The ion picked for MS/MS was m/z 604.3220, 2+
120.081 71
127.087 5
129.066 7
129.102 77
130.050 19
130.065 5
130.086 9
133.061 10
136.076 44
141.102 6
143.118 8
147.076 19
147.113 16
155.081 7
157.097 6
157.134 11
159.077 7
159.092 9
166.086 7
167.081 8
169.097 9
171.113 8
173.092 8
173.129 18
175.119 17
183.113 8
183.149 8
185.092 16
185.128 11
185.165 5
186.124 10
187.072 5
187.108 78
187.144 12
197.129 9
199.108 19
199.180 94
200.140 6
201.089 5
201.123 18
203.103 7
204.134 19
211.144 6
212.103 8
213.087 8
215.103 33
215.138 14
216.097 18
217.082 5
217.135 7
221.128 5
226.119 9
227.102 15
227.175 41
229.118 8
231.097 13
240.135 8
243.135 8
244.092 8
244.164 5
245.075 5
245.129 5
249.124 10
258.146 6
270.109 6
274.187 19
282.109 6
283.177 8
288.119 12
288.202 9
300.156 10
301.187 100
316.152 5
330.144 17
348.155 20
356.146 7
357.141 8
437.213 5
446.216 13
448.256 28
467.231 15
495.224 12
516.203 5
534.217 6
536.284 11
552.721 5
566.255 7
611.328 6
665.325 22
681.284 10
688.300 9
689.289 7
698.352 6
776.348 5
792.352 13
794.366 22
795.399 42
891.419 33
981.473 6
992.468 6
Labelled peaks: 147.113 (y1) | 204.134 (y2) | 301.187 (y3) | 448.256 (y4) | 698.352 (y6) | 795.399 (y7) | 981.473 (y9) | 227.175 (b2) | 129.102 (y1-18) | 130.086 (y1-17) | 186.124 (y2-18) | 187.108 (y2-17) | 283.177 (y3-18) | 199.180 (a2) | 300.156 (int. LAD) | 330.144 (int. PSY-18) | 348.155 (int. PSY) | 495.224 (int. PSYF) | 120.081 (Imm-F) | 136.076 (Imm-Y)
Interpretation: ILADPSYFPGK
Posterior probability: 0.50
Also possible: IIADPSYFPGK (prob. 0.50)
The I/L forms fit the peaks equally well.
Observed mass: 1206.629 Da

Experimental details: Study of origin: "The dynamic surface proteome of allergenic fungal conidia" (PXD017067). Sample details: organism: Alternaria alternata; material: resting conidia. The digestion used trypsin. The measurements were made on Q Exactive.